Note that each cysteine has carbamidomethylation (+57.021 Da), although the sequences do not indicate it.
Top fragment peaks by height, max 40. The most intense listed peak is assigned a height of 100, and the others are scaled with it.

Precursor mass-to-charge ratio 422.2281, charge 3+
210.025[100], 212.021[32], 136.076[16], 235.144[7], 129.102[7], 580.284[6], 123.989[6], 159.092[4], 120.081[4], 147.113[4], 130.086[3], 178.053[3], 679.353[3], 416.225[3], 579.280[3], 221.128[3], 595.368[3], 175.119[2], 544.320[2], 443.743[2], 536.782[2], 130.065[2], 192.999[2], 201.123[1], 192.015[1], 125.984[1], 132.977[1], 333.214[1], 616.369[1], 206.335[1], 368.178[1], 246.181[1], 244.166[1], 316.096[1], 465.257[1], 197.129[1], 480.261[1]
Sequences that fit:
* ELRKEEFWK | fairly confident
Modified residues: none
Share of listed intensity explained: 11%
Backbone bonds with an ion: 2 of 8
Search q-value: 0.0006
Fragment matches: [(120.081, "imm F"), (129.102, "y1-H2O"), (130.086, "y1-NH3"), (147.113, "y1"), (159.092, "imm W"), (416.225, "prec-H2O+++"), (480.261, "y3")]

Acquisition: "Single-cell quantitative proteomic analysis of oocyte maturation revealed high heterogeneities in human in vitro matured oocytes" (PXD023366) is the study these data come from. Sample organism: Homo sapiens. Sample details: material: oocyte (single cell); time: germinal vesicle stage; treatment: none (immature). The peptides result from digestion with trypsin. Setup: Q Exactive HF, HCD.